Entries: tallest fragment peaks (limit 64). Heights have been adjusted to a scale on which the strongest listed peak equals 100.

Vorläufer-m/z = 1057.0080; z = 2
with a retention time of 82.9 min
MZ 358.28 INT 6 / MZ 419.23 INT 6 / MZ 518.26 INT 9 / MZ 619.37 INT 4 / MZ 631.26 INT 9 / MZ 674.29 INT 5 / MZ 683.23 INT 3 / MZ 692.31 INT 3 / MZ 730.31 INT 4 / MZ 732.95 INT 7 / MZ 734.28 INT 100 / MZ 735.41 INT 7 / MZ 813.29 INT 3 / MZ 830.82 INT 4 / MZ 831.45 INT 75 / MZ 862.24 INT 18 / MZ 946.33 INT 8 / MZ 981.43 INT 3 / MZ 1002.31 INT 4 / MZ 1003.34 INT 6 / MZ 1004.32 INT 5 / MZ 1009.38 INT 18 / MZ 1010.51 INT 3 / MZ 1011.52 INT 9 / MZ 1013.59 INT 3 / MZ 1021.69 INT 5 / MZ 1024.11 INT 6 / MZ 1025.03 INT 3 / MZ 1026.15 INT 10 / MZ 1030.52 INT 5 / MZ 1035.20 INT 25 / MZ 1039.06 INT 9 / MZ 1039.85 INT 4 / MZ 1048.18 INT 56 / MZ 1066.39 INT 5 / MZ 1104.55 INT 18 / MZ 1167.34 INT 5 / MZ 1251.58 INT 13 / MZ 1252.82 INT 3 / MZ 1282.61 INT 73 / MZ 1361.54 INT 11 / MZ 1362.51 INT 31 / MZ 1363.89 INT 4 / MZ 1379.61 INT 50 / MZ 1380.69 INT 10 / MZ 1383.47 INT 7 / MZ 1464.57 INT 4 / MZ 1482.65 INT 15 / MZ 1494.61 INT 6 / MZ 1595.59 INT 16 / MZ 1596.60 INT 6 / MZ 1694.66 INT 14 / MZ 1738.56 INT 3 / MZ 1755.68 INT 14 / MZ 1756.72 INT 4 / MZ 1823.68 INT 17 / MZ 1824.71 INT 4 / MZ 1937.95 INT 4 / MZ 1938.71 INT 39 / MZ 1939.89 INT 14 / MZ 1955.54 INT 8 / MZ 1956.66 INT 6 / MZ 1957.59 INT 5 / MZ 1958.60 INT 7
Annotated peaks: {"y3 +EDR": 419.23, "y5 +LV": 631.26, "y6 +V": 730.31, "y7 +T": 831.45, "y8 +D": 946.33, "y10 +GT": 1104.55, "y11 +F": 1251.58, "y12 +Q": 1379.61, "y13 +D": 1494.61, "y15 +C[+57.0215]T": 1755.68, "b1 +[+229.1629]-Q": 358.28, "b3 +C[+57.0215]T": 619.37, "b4 +D": 734.28, "b5 +Q": 862.24, "b6 +F": 1009.38, "b7 +G": 1066.39, "b8 +T": 1167.34, "b9 +D": 1282.61, "b10 +T": 1383.47, "b11 +V": 1482.65, "b13 +LV": 1694.66, "b14 +E": 1823.68, "b15 +D": 1938.71, "y7-18": 813.29, "y9-17": 1030.52, "y12-18": 1361.54, "y12-17": 1362.51, "y15-17": 1738.56, "b11-18": 1464.57, "a6": 981.43, "y4 or b2": 518.26, "y14 or b12": 1595.59, "parent-18(2+)": 1048.18, "b4+i": 735.41, "b6+i": 1010.51, "y12+i": 1380.69, "y15+i": 1756.72, "b14+i": 1824.71, "b15+i": 1939.89}
Peptide call: [+229.1629]-QC[+57.0215]TDQFGTDTVLVEDR
How sure: secure
Competing matches: n/a
Mods: a TMT 6/10/11-plex tag on the N-terminus and carbamidomethylation on C2
Calculated monoisotopic mass: 2111.9996 Da
Cleavages seen: 13 of 15
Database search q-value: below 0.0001
Protein match: Glycosaminoglycan xylosylkinase (Fam20b, Q8VCS3)
Species: Mus musculus

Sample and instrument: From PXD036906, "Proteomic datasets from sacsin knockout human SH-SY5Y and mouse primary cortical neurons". Sample origin: Mus musculus. Cleaved with trypsin. Fragmented by CID. Expect fragment mass errors of up to 0.5 m/z.